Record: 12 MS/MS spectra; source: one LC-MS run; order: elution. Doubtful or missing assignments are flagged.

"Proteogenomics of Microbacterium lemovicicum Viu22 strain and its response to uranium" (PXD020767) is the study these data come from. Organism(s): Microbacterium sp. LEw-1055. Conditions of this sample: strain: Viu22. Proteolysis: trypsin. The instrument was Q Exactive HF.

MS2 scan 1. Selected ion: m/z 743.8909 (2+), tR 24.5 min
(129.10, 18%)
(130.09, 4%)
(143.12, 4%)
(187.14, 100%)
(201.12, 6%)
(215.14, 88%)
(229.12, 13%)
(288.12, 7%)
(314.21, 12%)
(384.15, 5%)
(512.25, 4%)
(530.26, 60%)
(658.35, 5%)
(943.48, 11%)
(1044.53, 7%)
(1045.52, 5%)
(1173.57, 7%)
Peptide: TLVETGEVKPGNDK 0.90
Mods: none
Chemical formula: C63H107N17O24
Calculated monoisotopic mass: 1485.7675 Da
Mass error: -0.2 ppm
Cleavages seen: 6 of 13
Peak labels: a2 (187.14), b2 (215.14), y5 (530.26), y1-H2O (129.10), int VE (229.12), b3 (314.21), y9 (943.48), y10 (1044.53), y11 (1173.57), int ETG (288.12), int VE-CO (201.12), y6 (658.35), int PGND (384.15), y5-H2O (512.25), y1-NH3 (130.09)

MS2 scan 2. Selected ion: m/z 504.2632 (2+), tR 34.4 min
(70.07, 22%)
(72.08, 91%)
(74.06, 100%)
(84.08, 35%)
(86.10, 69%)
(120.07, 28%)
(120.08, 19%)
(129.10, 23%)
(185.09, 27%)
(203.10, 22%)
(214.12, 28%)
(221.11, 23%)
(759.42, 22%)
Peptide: LRTEMGVTT 0.90
Mods: none
Chemical formula: C41H74N12O15S
Calculated monoisotopic mass: 1006.5117 Da
Mass error: +0.1 ppm
Cleavages seen: 2 of 8
Peak labels: immonium T (74.06), immonium V (72.08), immonium L/I (86.10), y1 (120.07), y2 (221.11), y2-H2O (203.10)

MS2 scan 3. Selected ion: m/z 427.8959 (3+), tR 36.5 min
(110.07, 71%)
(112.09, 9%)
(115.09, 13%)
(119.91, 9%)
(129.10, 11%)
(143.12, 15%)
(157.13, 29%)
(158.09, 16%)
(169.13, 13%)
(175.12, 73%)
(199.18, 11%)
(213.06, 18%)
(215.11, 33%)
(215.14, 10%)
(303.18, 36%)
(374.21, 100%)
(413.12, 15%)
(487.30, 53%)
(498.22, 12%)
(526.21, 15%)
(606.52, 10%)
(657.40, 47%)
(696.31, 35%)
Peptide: LC[+57.0215]DHVAVIAAGR 0.99
Mods: carbamidomethylation on C2
Chemical formula: C54H92N18O16S
Calculated monoisotopic mass: 1280.6659 Da
Mass error: -0.1 ppm
Cleavages seen: 7 of 11
Peak labels: y4 (374.21), y1 (175.12), immonium H (110.07), y5 (487.30), y7 (657.40), y3 (303.18), b6 (696.31), y2-NH3 (215.11), y1-NH3 (158.09), b4 (526.21), int C[+57.0215]DH (413.12), a4 (498.22), immonium R-NH3 (112.09)

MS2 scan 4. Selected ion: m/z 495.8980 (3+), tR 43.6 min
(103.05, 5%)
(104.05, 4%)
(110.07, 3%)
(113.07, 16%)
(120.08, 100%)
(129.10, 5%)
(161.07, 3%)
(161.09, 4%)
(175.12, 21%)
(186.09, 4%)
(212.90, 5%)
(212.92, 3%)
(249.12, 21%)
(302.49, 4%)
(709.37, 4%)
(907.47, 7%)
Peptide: FEGMNPTGSFKDR 0.90
Mods: none
Chemical formula: C64H96N18O21S
Calculated monoisotopic mass: 1484.6718 Da
Mass error: +0.2 ppm
Cleavages seen: 3 of 12
Peak labels: immonium F (120.08), y1 (175.12), a2 (249.12), y8 (907.47), y6 (709.37), immonium M (104.05)

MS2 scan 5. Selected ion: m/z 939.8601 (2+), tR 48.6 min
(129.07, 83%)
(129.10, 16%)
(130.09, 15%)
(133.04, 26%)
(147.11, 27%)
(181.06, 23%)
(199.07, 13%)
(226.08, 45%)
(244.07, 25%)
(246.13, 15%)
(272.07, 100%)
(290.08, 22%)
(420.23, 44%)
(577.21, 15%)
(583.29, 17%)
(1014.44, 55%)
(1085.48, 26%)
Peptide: EC[+57.0215]ENC[+57.0215]TAGMENYC[+57.0215]LK 0.90
Mods: carbamidomethylation on C2, carbamidomethylation on C5 and carbamidomethylation on C13
Chemical formula: C73H115N21O29S4
Calculated monoisotopic mass: 1877.7052 Da
Mass error: +0.2 ppm
Cleavages seen: 6 of 14
Peak labels: b2-H2O (272.07), int AG (129.07), y8 (1014.44), y3 (420.23), y1 (147.11), immonium C(cam) (133.04), y9 (1085.48), b2 (290.08), y4 (583.29), y1-H2O (129.10), y1-NH3 (130.09)

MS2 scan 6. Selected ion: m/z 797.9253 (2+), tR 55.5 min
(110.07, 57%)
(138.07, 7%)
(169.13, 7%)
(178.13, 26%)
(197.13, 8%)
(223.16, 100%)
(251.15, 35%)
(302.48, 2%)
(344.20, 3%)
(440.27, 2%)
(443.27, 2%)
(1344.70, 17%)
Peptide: HIPVFVTETMVGHK 0.60
Peak labels: a2 (223.16), immonium H (110.07), b2 (251.15), y12 (1344.70), int PV (197.13), int PV-CO (169.13), int PVF (344.20), y4 (440.27), int PVFV (443.27)

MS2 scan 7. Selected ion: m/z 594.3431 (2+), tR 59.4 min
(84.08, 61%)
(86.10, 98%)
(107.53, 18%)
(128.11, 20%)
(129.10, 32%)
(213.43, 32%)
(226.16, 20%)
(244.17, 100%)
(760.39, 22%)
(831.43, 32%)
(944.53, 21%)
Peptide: RVEFIDAIPK 0.90
Mods: none
Chemical formula: C55H90N14O15
Calculated monoisotopic mass: 1186.6710 Da
Mass error: +0.5 ppm
Cleavages seen: 3 of 9
Peak labels: y2 (244.17), immonium L/I (86.10), immonium K-NH3 (84.08), b7 (831.43), y1-H2O (129.10), b6 (760.39), b8 (944.53), y2-H2O (226.16)

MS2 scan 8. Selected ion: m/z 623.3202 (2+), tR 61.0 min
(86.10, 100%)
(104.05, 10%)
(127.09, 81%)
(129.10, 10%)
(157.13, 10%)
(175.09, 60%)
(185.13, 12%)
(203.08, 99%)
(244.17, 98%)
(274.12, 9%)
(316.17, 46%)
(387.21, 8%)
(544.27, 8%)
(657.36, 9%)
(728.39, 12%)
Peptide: AMIAMAIANDPK 0.99
Mods: none
Chemical formula: C53H92N14O16S2
Calculated monoisotopic mass: 1244.6257 Da
Mass error: +0.1 ppm
Cleavages seen: 7 of 11
Peak labels: immonium L/I (86.10), b2 (203.08), y2 (244.17), a2 (175.09), b3 (316.17), int IA (185.13), y7 (728.39), y1-H2O (129.10), immonium M (104.05), int IA-CO (157.13), y6 (657.36), int AMA (274.12), y5 (544.27), b4 (387.21)

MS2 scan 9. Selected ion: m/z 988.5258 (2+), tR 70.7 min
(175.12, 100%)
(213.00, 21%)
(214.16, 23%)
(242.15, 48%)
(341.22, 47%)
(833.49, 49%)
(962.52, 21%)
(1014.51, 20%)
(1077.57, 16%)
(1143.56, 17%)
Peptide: QLVVSSERDEPITAYLR 0.90
Mods: none
Chemical formula: C86H142N24O29
Calculated monoisotopic mass: 1975.0375 Da
Mass error: -0.2 ppm
Cleavages seen: 5 of 16
Peak labels: y1 (175.12), y7 (833.49), b2 (242.15), b3 (341.22), a2 (214.16), y8 (962.52), b9 (1014.51), b10 (1143.56)

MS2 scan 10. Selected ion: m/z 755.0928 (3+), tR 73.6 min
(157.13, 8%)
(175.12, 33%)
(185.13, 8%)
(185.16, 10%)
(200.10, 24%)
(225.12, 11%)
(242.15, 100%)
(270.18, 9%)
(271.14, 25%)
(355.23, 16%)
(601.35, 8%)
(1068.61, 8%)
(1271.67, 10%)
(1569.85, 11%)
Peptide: LQLVGIAPTVVVDAAHNPHGVR 0.60
Peak labels: b2 (242.15), y1 (175.12), b3 (355.23), b2-NH3 (225.12), y12 (1271.67), int LVG (270.18), int IA (185.13), int IA-CO (157.13)

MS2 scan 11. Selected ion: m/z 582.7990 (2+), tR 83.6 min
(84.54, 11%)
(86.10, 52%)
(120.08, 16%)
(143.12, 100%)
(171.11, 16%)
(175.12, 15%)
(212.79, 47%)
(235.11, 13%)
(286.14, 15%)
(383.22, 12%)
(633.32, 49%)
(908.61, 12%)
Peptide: GIDFVSELER 0.90
Mods: none
Chemical formula: C51H81N13O18
Calculated monoisotopic mass: 1163.5823 Da
Mass error: +1.0 ppm
Cleavages seen: 4 of 9
Peak labels: a2 (143.12), immonium L/I (86.10), y5 (633.32), b2 (171.11), immonium F (120.08), b3 (286.14), y1 (175.12)

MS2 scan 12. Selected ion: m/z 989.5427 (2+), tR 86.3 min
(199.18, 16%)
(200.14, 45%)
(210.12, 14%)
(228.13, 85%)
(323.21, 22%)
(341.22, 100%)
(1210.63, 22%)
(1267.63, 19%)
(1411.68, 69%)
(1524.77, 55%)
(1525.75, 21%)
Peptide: QVIIIGSGPAGYTAAVYAAR 0.90
Mods: none
Chemical formula: C90H144N24O26
Calculated monoisotopic mass: 1977.0684 Da
Mass error: +1.3 ppm
Cleavages seen: 6 of 19
Peak labels: b3 (341.22), b2 (228.13), y15 (1411.68), y16 (1524.77), a2 (200.14), y12 (1210.63), b3-H2O (323.21), y13 (1267.63), b2-H2O (210.12)